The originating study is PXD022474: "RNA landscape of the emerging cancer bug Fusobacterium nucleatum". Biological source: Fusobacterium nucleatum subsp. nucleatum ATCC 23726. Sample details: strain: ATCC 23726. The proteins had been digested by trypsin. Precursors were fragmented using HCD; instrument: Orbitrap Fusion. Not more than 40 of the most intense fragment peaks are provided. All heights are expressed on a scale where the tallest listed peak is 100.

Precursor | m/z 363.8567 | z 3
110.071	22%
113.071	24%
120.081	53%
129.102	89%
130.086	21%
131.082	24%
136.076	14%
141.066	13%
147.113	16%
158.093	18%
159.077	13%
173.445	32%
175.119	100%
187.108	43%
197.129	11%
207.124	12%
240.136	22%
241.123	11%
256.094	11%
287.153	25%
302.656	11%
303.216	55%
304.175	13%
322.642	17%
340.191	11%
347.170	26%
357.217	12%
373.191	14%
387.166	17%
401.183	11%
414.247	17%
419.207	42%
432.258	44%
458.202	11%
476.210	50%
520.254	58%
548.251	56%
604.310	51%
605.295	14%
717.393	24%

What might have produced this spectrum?
GTDVIKEGDR
Confidence in the match: near certain

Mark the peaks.
- y1, 175.119
- y3, 347.170
- y4, 476.210
- y5, 604.310
- y5++, 302.656
- y6, 717.393
- b2, 159.077
- y1-NH3, 158.093
- y4-H2O, 458.202
- b2-H2O, 141.066
- b3-H2O, 256.094
- a2, 131.082

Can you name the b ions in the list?
b2.

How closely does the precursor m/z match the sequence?
The computed m/z is 363.8560; the error is therefore +1.9 ppm.

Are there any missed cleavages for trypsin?
1 altogether: after K6.

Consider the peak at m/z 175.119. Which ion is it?
The ion y1 gives the peak at m/z 175.119; it corresponds to the last residue (R), charge 1+.